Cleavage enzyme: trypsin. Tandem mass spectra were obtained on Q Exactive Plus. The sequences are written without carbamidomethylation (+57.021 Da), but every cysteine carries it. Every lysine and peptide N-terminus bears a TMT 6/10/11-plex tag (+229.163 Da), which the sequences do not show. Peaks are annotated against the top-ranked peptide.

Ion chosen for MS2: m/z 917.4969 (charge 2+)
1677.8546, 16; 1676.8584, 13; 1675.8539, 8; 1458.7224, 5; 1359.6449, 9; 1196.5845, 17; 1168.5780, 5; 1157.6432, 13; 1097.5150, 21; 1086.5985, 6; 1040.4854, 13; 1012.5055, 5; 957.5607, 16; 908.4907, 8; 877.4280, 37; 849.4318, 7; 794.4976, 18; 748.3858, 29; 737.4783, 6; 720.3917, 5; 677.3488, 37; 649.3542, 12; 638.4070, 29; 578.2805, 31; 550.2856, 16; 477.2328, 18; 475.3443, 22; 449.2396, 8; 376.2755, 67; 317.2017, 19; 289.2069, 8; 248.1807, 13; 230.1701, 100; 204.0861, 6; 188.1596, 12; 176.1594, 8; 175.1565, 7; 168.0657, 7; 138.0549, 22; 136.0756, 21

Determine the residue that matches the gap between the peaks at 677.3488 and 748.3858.
Gap of 71.0370 observed, consistent with residue mass 71.0371 for alanine (A).

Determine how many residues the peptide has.
Residue count: 12.

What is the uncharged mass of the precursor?
Neutral mass = 2 × (m/z − 1.00728) = 1832.979 Da.

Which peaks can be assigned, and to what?
cleaved tag at 230.1701; y1 at 376.2755; b6 at 877.4280; b4 at 677.3488; b3 at 578.2805; y3 at 638.4070; b5 at 748.3858; y2 at 475.3443; immonium Y at 136.0756; b8 at 1097.5150; b1 at 317.2017; y5 at 794.4976; b2 at 477.2328; b9 at 1196.5845; a3 at 550.2856; y6 at 957.5607; y8 at 1157.6432; b7 at 1040.4854; a4 at 649.3542; b10 at 1359.6449; precursor-H2O++ at 908.4907; a1 at 289.2069; a2 at 449.2396; a6 at 849.4318; y7 at 1086.5985; y4 at 737.4783; b11 at 1458.7224; a5 at 720.3917

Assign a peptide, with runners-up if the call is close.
{"SCTVAEYGVYVK": "99%"}

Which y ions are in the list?
y1, y2, y3, y4, y5, y6, y7 and y8.

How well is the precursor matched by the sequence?
Expected m/z 917.4947; deviation +2.4 ppm.

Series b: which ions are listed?
b1, b2, b3, b4, b5, b6, b7, b8, b9, b10 and b11.